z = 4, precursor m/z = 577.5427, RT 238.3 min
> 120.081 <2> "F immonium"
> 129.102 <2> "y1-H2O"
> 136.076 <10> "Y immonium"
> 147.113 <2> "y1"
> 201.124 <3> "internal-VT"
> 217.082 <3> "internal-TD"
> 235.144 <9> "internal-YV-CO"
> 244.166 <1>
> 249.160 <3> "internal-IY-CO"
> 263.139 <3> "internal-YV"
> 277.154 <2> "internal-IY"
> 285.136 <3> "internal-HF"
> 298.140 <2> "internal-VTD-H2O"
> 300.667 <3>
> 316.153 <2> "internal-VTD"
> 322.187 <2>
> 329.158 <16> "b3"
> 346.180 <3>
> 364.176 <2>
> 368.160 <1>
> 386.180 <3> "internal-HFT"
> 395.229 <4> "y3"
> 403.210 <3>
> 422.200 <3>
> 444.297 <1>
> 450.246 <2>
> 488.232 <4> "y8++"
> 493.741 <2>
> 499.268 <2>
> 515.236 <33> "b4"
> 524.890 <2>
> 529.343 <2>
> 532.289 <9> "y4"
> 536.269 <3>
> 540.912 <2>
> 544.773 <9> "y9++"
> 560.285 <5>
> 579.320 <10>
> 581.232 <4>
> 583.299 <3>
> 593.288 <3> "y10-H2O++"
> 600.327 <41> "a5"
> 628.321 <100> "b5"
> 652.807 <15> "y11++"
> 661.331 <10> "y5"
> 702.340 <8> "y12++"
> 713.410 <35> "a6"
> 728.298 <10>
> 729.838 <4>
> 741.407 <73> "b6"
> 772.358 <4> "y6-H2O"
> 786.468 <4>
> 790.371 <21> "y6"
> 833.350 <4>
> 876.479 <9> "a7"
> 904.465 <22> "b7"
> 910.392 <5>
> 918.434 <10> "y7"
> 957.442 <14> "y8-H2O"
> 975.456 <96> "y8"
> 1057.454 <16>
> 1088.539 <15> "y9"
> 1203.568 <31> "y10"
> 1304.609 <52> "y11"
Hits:
1) RGDWLIYVTDLGQEEHFTK: confident
PTMs: none
Formula: C105H155N27O32
Precursor mass error: +3.7 ppm
Share of listed intensity explained: 87%
Precursor neutral mass: 2306.142 Da

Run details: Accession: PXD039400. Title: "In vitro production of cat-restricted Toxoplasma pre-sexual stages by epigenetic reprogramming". The study's record names Homo sapiens and Toxoplasma gondii RH. Sample conditions: strain: RH AP2XII-1 mAID / AP2XI-2 mAID; material: infected human foreskin fibroblast cells; genotype: AP2XII-1 and AP2XI-2 conditional double knockdown (auxin-inducible degron); treatment: indole-3-acetic acid (AP2 depletion); time: 48 h; medium: DMEM with 10% fetal bovine serum. The protease here was trypsin. The instrument used was Q Exactive HF.